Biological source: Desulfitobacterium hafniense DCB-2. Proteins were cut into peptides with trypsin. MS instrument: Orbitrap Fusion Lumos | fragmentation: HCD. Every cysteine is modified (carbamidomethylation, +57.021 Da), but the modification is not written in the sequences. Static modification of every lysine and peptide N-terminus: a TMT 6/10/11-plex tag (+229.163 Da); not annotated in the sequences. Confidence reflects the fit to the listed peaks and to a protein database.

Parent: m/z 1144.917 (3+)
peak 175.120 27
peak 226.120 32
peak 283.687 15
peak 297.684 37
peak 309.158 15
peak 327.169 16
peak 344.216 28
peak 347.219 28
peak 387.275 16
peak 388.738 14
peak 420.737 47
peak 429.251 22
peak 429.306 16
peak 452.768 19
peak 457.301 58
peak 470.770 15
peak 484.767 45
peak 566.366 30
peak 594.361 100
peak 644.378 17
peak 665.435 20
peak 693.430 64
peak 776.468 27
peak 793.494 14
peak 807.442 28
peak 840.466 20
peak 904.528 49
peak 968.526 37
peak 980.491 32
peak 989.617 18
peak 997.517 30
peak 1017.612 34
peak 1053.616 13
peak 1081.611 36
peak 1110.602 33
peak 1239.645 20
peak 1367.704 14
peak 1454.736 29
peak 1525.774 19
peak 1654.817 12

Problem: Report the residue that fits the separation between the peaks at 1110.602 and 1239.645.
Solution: It works out to 129.043, which fits glutamate (E) (residue mass 129.043).

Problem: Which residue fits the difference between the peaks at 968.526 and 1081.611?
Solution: The residue mass of leucine or isoleucine (L/I) is 113.084, which matches the gap of 113.085.

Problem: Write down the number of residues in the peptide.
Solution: 26 residues long.

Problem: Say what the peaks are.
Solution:
175.12,y1
226.12,internal PQ
297.68,b3^2
309.16,internal PQT-H2O
327.17,internal PQT
344.22,b1
347.22,b4^2
387.28,y3
420.74,b5^2
429.31,a2
457.30,b2
484.77,b6^2
566.37,a3
594.36,b3
644.38,y5
665.44,a4
693.43,b4
776.47,b5-CH4SO
807.44,y6
840.47,b5
904.53,b6-CH4SO
968.53,b6
980.49,y7-NH3
997.52,y7
1017.61,b7-CH4SO
1053.62,a7
1081.61,b7
1110.60,y8
1239.65,y9
1367.70,y10
1454.74,y11
1525.77,y12
1654.82,y13

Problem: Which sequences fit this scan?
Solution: NLHVM[Oxidation]QLPQTQQDEASQELW[Trp->Kynurenin]YQEVLR (confidence 90%)

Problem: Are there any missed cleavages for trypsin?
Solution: Missed sites: 0.

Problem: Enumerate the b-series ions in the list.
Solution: b1, b2, b3, b4, b5, b6 and b7.

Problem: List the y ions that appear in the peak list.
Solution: y1, y3, y5, y6, y7, y8, y9, y10, y11, y12 and y13.

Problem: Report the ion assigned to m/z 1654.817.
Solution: mz=1654.817; ion=y13; description=the last 13 residues (EASQELWYQEVLR), charge 1+